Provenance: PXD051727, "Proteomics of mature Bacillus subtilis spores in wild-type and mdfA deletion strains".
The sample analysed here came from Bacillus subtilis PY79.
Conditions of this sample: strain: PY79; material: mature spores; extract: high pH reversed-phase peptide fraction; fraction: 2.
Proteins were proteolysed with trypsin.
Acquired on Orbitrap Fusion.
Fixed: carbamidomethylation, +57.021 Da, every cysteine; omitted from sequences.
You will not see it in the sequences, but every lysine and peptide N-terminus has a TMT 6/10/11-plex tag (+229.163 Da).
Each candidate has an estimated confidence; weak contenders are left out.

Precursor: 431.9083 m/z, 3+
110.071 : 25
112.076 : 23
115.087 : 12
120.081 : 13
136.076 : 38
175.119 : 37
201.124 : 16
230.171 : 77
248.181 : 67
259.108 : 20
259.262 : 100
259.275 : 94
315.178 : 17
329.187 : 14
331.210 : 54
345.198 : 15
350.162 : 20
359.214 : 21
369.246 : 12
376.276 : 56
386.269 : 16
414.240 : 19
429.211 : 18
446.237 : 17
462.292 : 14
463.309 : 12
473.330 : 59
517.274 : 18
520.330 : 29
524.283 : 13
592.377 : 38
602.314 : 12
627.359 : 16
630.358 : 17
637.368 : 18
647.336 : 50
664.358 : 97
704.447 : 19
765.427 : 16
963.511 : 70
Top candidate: RYDLAN[Deamidated]VGR
Match confidence: 0.99
Modified residues: deamidation on N6; Calculated mass: 1292.7040 Da; Share of listed intensity explained: 39%; Bond coverage: 6 of 8; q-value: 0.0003; Taxon: Bacillus subtilis; Residues whose order the peaks leave open: Y2-D3, V7-G8
Identified fragments: y1 = 175.119, y3 = 331.210, y4 = 446.237, y5 = 517.274, y6 = 630.358, b1 = 386.269, b3 = 664.358, b6 = 963.511, y4-NH3 = 429.211, b3-NH3 = 647.336, imm. Y = 136.076, whole tag = 230.171